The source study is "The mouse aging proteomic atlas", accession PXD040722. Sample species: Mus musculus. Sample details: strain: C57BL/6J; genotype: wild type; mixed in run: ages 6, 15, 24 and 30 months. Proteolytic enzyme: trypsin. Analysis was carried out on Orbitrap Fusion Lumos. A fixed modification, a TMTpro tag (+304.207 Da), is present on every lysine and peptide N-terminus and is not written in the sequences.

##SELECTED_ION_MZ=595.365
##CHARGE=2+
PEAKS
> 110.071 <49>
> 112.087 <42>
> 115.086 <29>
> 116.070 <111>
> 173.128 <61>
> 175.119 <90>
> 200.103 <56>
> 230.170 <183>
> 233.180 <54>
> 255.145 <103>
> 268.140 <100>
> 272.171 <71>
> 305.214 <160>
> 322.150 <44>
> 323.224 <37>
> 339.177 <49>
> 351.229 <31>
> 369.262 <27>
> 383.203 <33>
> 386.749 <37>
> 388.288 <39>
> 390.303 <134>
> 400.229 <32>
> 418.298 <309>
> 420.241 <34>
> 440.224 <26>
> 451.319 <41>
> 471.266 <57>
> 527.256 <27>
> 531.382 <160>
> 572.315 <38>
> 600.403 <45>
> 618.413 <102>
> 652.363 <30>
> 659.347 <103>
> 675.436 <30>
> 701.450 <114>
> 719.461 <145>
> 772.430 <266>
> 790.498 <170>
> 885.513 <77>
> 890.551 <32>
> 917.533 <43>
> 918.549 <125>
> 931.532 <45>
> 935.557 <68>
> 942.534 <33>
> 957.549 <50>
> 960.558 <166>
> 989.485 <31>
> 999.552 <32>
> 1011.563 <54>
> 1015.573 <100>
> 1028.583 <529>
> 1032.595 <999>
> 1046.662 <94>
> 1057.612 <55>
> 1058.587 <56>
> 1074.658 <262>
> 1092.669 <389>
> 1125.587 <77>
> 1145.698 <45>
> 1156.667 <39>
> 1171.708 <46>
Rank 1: ILSTAQRP
Estimated confidence: near certain, 99%
Elemental formula: C46[13C]7H93N13[15N]2O15 | Theoretical neutral mass: 1188.7151 Da | Cleavages seen: 7 of 7 | Precursor neutral mass: 1188.715 Da | Specificity: one end was not made by the enzyme | Order not fixed by the main ion series: none
Matched peaks: 116.070 is y1 +P | 272.171 is y2 +R | 400.229 is y3 +Q | 471.266 is y4 +A | 572.315 is y5 +T | 659.347 is y6 +S | 772.430 is y7 +L | 418.298 is b1 +I | 531.382 is b2 +L | 618.413 is b3 +S | 719.461 is b4 +T | 790.498 is b5 +A | 918.549 is b6 +Q | 1074.658 is b7 +R | 255.145 is y2-NH3 | 383.203 is y3-NH3 | 600.403 is b3-H2O | 701.450 is b4-H2O | 390.303 is a1 | 1046.662 is a7 | 112.087 is imm(R-NH3) | 305.214 is tag ion